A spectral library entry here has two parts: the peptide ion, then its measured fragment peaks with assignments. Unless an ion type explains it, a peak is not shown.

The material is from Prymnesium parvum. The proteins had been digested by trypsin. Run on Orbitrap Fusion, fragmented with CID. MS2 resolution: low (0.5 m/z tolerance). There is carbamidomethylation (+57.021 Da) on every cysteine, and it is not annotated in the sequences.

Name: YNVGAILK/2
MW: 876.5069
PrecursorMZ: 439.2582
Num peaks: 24
147.1 10 y1
250.1 7 a2
260.2 12 y2
261.1 20 b2-NH3
278.1 100 b2
349.2 3 a3
373.3 7 y3
374.2 2 y3 iso1
377.2 38 b3
378.2 8 b3 iso1
417.2 2 b4-NH3
430.7 52 precursor-H2O++
444.3 3 y4
488.3 3 b5-NH3
501.3 73 y5
502.3 24 y5 iso1
505.3 2 b5
600.5 98 y6
601.4 44 y6 iso1
618.4 3 b6
714.5 21 y7
715.4 10 y7 iso1
731.4 4 b7
732.4 2 b7 iso1
Match confidence: very strong, 99%

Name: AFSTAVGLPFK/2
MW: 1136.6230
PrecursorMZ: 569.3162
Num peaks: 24
191.2 12 a2
219.1 13 b2
294.2 3 y2
306.1 5 b3
391.2 100 y3
392.4 5 y3 iso1
460.2 23 b5-H2O or y9++
478.2 28 b5
479.3 5 b5 iso1
504.4 28 y4
560.8 61 precursor-H2O++
561.3 78 y5
562.3 21 y5 iso1
577.4 10 b6
634.3 18 b7
660.5 46 y6
661.4 15 y6 iso1
731.5 6 y7
747.5 37 b8
832.5 7 y8
833.4 3 y8 iso1
919.5 26 y9
920.6 16 y9 iso1
991.5 6 b10
Match confidence: very strong, 99%